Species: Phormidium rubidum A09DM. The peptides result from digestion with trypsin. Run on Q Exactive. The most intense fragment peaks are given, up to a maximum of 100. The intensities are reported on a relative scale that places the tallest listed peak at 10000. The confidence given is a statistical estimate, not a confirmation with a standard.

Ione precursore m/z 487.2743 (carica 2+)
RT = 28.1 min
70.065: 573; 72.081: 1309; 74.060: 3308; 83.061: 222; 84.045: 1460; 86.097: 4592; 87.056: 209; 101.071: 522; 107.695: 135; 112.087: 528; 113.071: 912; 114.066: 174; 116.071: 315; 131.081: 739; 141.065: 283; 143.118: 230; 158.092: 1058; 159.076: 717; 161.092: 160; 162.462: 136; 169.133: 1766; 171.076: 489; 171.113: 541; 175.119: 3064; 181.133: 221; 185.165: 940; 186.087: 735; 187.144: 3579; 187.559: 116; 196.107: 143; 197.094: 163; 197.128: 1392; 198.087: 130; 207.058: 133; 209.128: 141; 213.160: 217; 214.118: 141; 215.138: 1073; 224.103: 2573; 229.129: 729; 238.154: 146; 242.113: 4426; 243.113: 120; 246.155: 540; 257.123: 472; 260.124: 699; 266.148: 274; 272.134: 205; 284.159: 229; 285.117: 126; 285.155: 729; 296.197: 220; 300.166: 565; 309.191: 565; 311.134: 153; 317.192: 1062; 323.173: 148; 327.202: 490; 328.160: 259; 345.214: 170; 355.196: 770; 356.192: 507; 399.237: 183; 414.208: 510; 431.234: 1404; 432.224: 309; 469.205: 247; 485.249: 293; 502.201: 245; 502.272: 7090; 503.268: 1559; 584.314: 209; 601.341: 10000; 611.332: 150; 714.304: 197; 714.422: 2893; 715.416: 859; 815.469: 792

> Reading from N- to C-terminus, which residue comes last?
Arginine (R)

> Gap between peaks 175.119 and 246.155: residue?
They sit 71.036 apart, and that matches alanine (A) (residue mass 71.037).

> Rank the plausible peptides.
ASTIVANAAR
Match confidence: 99%

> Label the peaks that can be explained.
72.081  imm(V)
74.060  imm(T)
86.097  imm(L/I)
87.056  imm(N)
112.087  imm(R-NH3)
131.081  a2
141.065  b2-H2O
143.118  int VA-CO
158.092  y1-NH3
159.076  b2
171.113  int VA
175.119  y1
185.165  int IV-CO
186.087  int AN
187.144  int TI-CO
197.128  int TI-H2O
213.160  int IV
215.138  int TI
229.129  y2-NH3
242.113  b3-H2O
246.155  y2
257.123  int ANA
260.124  b3
285.155  int VAN
300.166  y3-NH3
317.192  y3
328.160  int ANAA
355.196  b4-H2O
356.192  int VANA
399.237  y8-H2O(2+)
414.208  y4-NH3
431.234  y4
485.249  y5-NH3
502.272  y5
584.314  y6-NH3
601.341  y6
714.422  y7
815.469  y8

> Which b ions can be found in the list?
b2 and b3.